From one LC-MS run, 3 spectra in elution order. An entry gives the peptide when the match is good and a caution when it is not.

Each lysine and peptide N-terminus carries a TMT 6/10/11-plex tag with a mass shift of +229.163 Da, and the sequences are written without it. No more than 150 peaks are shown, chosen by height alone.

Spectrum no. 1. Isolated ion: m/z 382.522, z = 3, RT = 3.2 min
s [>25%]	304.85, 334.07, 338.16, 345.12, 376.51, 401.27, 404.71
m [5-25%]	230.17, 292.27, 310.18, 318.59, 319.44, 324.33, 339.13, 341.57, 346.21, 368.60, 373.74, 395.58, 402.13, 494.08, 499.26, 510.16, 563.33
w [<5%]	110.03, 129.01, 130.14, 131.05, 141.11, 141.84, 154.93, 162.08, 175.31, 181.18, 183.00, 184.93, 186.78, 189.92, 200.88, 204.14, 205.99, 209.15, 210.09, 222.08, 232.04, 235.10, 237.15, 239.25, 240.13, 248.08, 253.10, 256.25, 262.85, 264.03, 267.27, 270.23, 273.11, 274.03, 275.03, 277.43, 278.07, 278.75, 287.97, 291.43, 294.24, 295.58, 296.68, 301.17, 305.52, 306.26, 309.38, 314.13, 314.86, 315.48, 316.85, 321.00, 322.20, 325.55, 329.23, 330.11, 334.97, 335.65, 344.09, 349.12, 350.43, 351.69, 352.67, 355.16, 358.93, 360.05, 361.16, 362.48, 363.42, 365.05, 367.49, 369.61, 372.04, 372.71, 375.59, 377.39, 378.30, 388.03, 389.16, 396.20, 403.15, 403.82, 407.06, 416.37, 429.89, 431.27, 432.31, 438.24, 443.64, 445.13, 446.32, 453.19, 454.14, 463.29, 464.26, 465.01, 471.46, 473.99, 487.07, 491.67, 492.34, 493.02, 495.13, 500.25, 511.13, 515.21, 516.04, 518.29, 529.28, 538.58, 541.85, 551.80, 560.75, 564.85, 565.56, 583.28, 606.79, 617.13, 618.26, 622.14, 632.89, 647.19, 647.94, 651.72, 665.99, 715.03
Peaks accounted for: b4^2 (318.59), y5^2 (324.33), y2 (338.16), b1 (345.12), y6^2 (372.71), parent-H2O^3 (376.51), b6-H2O^2 (395.58), y7^2 (401.27), b6^2 (404.71), b3 (499.26), b3 13C (500.25), y4 (510.16), y4 13C (511.13), y5 (647.19)
Leading candidate: DGPHGDYR (80%)
Neutral mass: 1144.544 Da

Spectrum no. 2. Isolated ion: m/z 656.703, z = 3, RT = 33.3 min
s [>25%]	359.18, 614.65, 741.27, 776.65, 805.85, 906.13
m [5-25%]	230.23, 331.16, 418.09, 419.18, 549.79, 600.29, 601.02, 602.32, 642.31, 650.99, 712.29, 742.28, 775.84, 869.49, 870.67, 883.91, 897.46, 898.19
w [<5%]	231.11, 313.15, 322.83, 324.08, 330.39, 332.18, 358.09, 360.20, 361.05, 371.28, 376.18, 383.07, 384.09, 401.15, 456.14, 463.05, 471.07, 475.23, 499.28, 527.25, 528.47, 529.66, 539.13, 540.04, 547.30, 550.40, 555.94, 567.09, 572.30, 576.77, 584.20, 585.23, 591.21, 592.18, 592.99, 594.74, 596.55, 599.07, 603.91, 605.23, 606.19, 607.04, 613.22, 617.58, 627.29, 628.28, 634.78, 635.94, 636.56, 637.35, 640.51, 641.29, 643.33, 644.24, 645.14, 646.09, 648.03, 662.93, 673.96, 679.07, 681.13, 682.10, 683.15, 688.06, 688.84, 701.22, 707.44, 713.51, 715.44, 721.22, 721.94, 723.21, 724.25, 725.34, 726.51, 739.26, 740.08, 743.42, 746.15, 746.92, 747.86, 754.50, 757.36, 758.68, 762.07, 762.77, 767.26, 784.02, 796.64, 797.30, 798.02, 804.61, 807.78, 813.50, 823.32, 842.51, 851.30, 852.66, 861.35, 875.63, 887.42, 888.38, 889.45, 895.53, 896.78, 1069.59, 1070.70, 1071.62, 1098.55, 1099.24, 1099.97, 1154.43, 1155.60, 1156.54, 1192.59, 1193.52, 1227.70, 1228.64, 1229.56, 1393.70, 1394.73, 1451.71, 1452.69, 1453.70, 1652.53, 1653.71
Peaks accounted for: a1 (331.16), b1 (359.18), b1 13C (360.20), y3 (418.09), y3 13C (419.18), b3 (527.25), y7^2 (549.79), b7^2 (614.65), a4 (628.28), y5 (644.24), y9-H2O^2 (648.03), parent-H2O^3 (650.99), y10-H2O^2 (712.29), y6-NH3 (724.25), y6-NH3 13C (725.34), y6 (741.27), y6 13C (742.28), b5 (757.36), b10^2 (775.84), b11^2 (804.61), y12^2 (805.85), b6 (870.67), b12^2 (897.46), b7 (1227.70), b7 13C (1228.64)
Leading candidate: EPAETLKPPEGWR (95%)
Modifications: only the fixed ones
Source protein: Msx2-interacting protein (SPEN, Q96T58)
Protein positions: 1970-1982
Neutral mass: 1967.087 Da

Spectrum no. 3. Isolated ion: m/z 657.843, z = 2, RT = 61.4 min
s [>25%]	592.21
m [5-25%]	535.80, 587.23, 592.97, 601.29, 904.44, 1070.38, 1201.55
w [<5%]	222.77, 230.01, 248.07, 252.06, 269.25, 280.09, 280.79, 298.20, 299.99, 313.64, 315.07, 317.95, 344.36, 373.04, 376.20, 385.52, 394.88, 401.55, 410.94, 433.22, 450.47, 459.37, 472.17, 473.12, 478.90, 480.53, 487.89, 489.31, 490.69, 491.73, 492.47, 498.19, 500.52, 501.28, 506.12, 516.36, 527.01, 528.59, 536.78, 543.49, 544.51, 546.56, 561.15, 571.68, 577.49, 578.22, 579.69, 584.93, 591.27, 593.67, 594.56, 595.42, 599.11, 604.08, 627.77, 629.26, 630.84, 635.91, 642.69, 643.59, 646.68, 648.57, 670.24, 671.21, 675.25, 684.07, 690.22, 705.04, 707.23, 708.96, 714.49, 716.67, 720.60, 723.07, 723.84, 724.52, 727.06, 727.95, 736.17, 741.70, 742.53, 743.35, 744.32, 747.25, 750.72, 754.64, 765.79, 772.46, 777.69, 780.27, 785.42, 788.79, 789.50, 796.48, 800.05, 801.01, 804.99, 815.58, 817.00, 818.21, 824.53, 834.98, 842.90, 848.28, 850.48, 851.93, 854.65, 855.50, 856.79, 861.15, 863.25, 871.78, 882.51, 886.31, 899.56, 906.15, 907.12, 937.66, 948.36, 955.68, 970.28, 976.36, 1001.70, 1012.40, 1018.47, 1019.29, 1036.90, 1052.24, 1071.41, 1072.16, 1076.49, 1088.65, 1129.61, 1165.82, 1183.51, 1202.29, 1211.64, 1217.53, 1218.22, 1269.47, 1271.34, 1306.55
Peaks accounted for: none
Leading candidate: unassigned
Neutral mass: 1313.671 Da

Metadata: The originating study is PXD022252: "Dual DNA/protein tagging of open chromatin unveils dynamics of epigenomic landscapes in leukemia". The sample under study is from Homo sapiens. Experimental condition: material: nuclear lysate; extract: streptavidin enrichment of biotin-tagged chromatin proteins. The peptides result from digestion with trypsin. Fragmentation was carried out by CID, with LTQ Orbitrap as the instrument. Fragment masses are of low resolution, good to about 0.5 m/z.